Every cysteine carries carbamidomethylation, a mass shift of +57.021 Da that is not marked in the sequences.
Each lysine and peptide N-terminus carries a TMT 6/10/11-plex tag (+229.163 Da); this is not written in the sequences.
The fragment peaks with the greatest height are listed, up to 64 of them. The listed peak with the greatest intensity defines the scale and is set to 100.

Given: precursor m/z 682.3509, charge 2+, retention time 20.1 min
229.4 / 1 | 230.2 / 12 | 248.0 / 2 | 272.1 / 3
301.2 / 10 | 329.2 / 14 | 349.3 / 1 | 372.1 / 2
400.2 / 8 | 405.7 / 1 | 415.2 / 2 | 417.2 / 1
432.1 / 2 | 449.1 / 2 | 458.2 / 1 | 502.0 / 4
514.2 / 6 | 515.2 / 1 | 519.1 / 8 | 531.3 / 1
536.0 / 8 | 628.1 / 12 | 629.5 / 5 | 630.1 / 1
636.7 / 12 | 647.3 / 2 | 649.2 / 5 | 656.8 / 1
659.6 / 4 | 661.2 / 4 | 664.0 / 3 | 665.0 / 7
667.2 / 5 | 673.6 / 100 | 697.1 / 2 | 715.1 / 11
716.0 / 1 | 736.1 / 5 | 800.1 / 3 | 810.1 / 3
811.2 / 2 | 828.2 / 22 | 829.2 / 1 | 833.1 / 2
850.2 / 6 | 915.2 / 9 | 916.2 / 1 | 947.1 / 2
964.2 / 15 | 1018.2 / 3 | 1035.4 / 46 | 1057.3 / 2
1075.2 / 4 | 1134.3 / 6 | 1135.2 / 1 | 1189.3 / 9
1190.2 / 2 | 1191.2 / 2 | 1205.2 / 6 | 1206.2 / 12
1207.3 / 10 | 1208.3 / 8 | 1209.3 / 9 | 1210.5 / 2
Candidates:
* VANNSISCNR (confidence 99%)
Modifications: only the fixed ones | Chemical formula: C51[13C]4H95N18[15N]O19S | Error: -0.3 ppm | Share of listed intensity explained: 70% | Bond coverage: 9 of 9 | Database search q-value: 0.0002 | Protein: F-box only protein 10 (Fbxo10, Q7TQF2) | Position in protein: 765-774 | Neutral mass: 1362.687 Da | Residues the ladder does not order: none
Peak assignments:
229.4 / 1 ? | 230.2 / 12 ? | 248.0 / 2 ? | 272.1 / 3 ?
301.2 / 10 a1 | 329.2 / 14 b1 | 349.3 / 1 ? | 372.1 / 2 ?
400.2 / 8 b2 | 405.7 / 1 ? | 415.2 / 2 ? | 417.2 / 1 ?
432.1 / 2 y3-17 | 449.1 / 2 y3 | 458.2 / 1 ? | 502.0 / 4 ?
514.2 / 6 b3 | 515.2 / 1 b3 iso1 | 519.1 / 8 y4-17 | 531.3 / 1 ?
536.0 / 8 y4 | 628.1 / 12 b4 | 629.5 / 5 ? | 630.1 / 1 ?
636.7 / 12 ? | 647.3 / 2 ? | 649.2 / 5 y5 | 656.8 / 1 ?
659.6 / 4 ? | 661.2 / 4 ? | 664.0 / 3 ? | 665.0 / 7 ?
667.2 / 5 ? | 673.6 / 100 parent-18^2 | 697.1 / 2 b5-18 | 715.1 / 11 b5
716.0 / 1 b5 iso1 | 736.1 / 5 y6 | 800.1 / 3 ? | 810.1 / 3 b6-18
811.2 / 2 ? | 828.2 / 22 b6 | 829.2 / 1 b6 iso1 | 833.1 / 2 ?
850.2 / 6 y7 | 915.2 / 9 b7 | 916.2 / 1 b7 iso1 | 947.1 / 2 y8-17
964.2 / 15 y8 | 1018.2 / 3 y9-17 | 1035.4 / 46 y9 | 1057.3 / 2 ?
1075.2 / 4 b8 | 1134.3 / 6 ? | 1135.2 / 1 ? | 1189.3 / 9 b9
1190.2 / 2 b9 iso1 | 1191.2 / 2 ? | 1205.2 / 6 ? | 1206.2 / 12 ?
1207.3 / 10 ? | 1208.3 / 8 ? | 1209.3 / 9 ? | 1210.5 / 2 ?

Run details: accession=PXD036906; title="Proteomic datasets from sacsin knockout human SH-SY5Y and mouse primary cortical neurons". The sample was sourced from Mus musculus. For digestion, trypsin was used. Precursor fragmentation: CID. MS2 resolution: low (0.5 m/z tolerance).